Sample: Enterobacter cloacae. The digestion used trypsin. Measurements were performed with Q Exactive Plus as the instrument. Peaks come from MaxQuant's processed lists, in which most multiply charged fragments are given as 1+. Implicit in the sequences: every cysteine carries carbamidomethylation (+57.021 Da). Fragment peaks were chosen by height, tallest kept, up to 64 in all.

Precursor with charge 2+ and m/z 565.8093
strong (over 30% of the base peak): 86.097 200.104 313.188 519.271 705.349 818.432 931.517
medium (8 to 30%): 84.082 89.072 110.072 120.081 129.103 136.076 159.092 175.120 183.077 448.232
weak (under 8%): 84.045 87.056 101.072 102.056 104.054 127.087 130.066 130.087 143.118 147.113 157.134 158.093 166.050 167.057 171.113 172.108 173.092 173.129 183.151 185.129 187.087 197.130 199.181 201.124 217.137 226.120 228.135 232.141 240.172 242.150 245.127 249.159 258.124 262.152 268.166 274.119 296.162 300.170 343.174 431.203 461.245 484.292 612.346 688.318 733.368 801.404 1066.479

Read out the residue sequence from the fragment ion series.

Precursor m/z 565.8093, charge 2+, neutral mass 1129.604 Da.

Stepping through the y ions from the C-terminus, beginning from water plus a proton (19.018):
y1 175.120: +156.102 = R
y2 262.152: +87.032 = S
y3 448.232: +186.080 = W
y4 519.271: +71.039 = A
y5 705.349: +186.078 = W
y6 818.432: +113.083 = L/I
y7 931.517: +113.085 = L/I
Intact peptide (MH+) less the final y ion: 199.09 = tentatively A + Q, order unknown

The b ladder begins at 1.007 (a proton) and is read from the N-terminus:
b2 200.104: +199.097 = tentatively A + Q, order unknown
b3 313.188: +113.084 = L/I

Putting the steps together: (199.097 Da)LLWAWSR. This is not a full sequence. L = Leu or Ile.

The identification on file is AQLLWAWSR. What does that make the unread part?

The gap of 199.097 is AQ, calculated 199.096.
Whole peptide: calculated 1129.603 Da, measured 1129.604.

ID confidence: 0.99
Peaks accounted for:
200.10  b2
931.52  y7
705.35  y5
86.10  L/I immonium
818.43  y6
313.19  b3
519.27  y4
183.08  b2-NH3
175.12  y1
159.09  W immonium
448.23  y3
84.05  Q-NH3 immonium
101.07  Q immonium
245.13  y2-NH3
242.15  int QL
172.11  a2
431.20  y3-NH3
296.16  b3-NH3
262.15  y2
258.12  int WA
274.12  int WS
484.29  int LLWA
158.09  y1-NH3
688.32  y5-NH3
300.17  int LW
801.40  y6-NH3